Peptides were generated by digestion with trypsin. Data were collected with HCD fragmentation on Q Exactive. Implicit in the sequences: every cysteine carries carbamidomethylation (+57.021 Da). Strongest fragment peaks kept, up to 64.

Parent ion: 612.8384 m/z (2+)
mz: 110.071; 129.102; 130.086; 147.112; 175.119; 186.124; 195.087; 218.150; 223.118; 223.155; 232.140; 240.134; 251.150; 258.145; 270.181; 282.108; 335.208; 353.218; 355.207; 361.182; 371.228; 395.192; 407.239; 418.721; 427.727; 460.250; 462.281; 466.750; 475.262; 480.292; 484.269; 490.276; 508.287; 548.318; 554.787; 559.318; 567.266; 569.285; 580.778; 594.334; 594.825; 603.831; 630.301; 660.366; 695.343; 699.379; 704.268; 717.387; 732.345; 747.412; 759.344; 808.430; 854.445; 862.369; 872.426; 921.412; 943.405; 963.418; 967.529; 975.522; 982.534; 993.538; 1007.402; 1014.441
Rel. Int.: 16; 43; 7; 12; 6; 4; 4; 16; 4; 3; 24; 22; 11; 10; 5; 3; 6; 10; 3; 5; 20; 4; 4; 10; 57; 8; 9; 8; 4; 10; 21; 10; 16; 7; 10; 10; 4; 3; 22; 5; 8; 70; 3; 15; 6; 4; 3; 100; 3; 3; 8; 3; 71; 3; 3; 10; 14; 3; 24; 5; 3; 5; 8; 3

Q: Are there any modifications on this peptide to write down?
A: Modifications to report: none.

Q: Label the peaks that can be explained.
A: y1 at 175.119 | y2 at 232.140 | y3 at 361.182 | y4 at 460.250 | y5 at 559.318 | y6 at 660.366 | y7 at 717.387 | y8 at 854.445 | y8^2+ at 427.727 | y9 at 967.529 | y9^2+ at 484.269 | y10^2+ at 548.318 | b2 at 258.145 | b3 at 371.228 | b4 at 508.287 | b9 at 993.538 | y7-18 at 699.379 | y8-18^2+ at 418.721 | y9-18^2+ at 475.262 | b2-18 at 240.134 | b3-18 at 353.218 | b4-18 at 490.276 | b7-18 at 747.412 | b9-18 at 975.522 | a4 at 480.292 | precursor-18^2+ at 603.831 | internal HG at 195.087 | internal LH-28 at 223.155 | internal LH at 251.150 | imm. H at 110.071

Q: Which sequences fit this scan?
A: EKLHGTVVEGR
Confidence: 99%

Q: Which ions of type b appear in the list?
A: b2, b3, b4 and b9.

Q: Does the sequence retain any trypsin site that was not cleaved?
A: Uncut after K2; total 1.

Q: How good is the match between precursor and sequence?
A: Theoretical m/z 612.8384; mass error 0.0 ppm.